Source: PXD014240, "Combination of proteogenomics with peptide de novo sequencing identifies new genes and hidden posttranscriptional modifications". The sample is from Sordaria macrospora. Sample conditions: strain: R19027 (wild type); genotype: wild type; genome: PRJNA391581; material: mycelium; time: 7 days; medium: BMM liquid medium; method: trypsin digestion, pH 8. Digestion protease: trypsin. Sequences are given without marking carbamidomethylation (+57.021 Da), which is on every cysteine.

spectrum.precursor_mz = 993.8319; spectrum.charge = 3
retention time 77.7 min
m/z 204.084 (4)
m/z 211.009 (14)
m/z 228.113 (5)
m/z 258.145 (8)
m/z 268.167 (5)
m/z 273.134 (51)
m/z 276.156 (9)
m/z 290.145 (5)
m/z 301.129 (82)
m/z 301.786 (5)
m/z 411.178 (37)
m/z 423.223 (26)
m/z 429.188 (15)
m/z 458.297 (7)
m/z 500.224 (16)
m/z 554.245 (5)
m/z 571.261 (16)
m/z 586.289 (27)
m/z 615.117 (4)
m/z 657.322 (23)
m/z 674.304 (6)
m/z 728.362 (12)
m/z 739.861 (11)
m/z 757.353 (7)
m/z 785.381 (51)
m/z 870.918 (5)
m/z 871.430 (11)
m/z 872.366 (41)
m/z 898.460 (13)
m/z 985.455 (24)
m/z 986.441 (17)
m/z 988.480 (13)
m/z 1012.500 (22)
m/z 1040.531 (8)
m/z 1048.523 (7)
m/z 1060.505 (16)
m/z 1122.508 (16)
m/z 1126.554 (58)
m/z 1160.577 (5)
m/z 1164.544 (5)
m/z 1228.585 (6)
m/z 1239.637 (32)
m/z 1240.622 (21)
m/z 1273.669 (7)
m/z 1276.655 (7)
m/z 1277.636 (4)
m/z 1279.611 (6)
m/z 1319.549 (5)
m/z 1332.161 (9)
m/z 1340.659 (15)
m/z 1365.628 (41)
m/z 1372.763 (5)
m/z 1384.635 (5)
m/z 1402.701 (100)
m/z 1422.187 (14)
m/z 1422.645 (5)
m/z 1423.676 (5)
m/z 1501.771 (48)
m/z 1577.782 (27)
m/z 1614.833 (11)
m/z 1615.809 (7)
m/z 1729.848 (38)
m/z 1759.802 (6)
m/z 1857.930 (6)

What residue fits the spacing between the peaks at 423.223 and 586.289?
The step is 163.066; tyrosine (Y) has residue mass 163.063 and matches it.

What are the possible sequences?
1. HYQAAWDLHKDIVYLNNLGAAYFEK, very high

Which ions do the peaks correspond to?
{"258.145": "y2-H2O", "273.134": "a2", "276.156": "y2", "301.129": "b2", "411.178": "b3-H2O", "423.223": "y3", "429.188": "b3", "500.224": "b4", "571.261": "b5", "586.289": "y4", "657.322": "y5", "674.304": "b11-H2O++", "728.362": "y6", "739.861": "b12++", "757.353": "b6", "785.381": "y7", "870.918": "b14++", "872.366": "b7", "898.460": "y8", "985.455": "b8", "1012.500": "y9", "1122.508": "b9", "1126.554": "y10", "1239.637": "y11", "1240.622": "y21++", "1365.628": "b11", "1402.701": "y12", "1501.771": "y13", "1577.782": "b13", "1614.833": "y14", "1729.848": "y15"}

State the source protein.
STI1 domain-containing protein (SMACR_01394, A0A8S8ZUE7), residues 272 to 296.